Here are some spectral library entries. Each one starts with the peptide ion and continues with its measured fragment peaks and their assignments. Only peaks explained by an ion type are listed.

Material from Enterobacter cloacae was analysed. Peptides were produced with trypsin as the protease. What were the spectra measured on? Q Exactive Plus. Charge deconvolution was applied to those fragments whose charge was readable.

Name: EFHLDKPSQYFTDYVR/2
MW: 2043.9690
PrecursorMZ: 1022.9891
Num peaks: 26
175.119 7 y1
223.156 3 HL-CO internal
251.151 7 HL internal
366.178 5 HLD internal
396.167 15 b3-H2O
414.178 47 b3
437.251 16 y3
494.272 5 HLDK internal
499.267 3 a4
509.252 4 b4-H2O
527.263 12 b4
624.277 10 b5-H2O
642.288 17 b5
752.375 6 b6-H2O
770.384 11 b6
800.398 4 y6
963.460 5 y7
1178.548 6 y9
1257.589 4 y10-H2O
1275.601 100 y10
1403.697 29 y11
1518.723 40 y12
1608.729 4 b13
1631.811 10 y13
1768.869 24 y14
1915.930 6 y15
Certainty: 0.99

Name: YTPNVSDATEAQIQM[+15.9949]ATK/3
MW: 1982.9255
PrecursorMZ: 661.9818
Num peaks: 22
147.113 41 y1
186.124 43 NV-CO internal
200.104 26 AQ internal
212.104 79 PN internal
214.120 33 NV internal
237.124 93 a2
248.161 25 y2
265.119 45 b2
311.170 58 PNV internal
319.198 18 y3
402.237 19 y4-CH4SO
466.234 32 y4
530.294 24 y5-CH4SO
575.281 16 b5
576.287 23 y5-H2O
577.272 30 y5-NH3
594.295 86 y5
707.378 100 y6
818.418 36 y7-NH3
835.434 59 y7
842.477 32 y8-CH4SO
906.471 59 y8
Certainty: 0.99